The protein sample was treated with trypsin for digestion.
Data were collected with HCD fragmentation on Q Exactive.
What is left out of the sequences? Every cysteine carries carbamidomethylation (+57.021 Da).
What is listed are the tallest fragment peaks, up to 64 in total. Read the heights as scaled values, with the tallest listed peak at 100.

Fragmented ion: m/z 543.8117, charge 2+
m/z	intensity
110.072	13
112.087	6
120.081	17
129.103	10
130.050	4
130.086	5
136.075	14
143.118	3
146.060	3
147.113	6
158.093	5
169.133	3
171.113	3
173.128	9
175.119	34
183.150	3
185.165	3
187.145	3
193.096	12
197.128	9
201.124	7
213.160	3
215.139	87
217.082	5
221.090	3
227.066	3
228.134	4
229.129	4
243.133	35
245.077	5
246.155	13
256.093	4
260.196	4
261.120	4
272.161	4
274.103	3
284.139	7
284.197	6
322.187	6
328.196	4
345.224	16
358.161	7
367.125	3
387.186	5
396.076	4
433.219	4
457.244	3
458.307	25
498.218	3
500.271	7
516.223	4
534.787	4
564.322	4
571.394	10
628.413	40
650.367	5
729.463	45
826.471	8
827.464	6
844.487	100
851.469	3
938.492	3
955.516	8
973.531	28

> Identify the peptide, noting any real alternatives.
LEDTGLLVAR - 0.99

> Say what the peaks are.
mz,ion
112.087,Imm-R-NH3
143.118,internal GL-CO
158.093,y1-NH3
171.113,internal GL
175.119,y1
185.165,internal LV-CO
213.160,internal LV
215.139,a2
217.082,internal DT
227.066,internal ED-H2O
229.129,y2-NH3
243.133,b2
245.077,internal ED
246.155,y2
256.093,internal DTG-H2O
272.161,internal TGL
274.103,internal DTG
284.197,internal GLL
328.196,y3-NH3
345.224,y3
358.161,b3
387.186,internal DTGL
458.307,y4
498.218,b5-H2O
571.394,y5
628.413,y6
729.463,y7
826.471,y8-H2O
827.464,y8-NH3
844.487,y8
955.516,y9-H2O
973.531,y9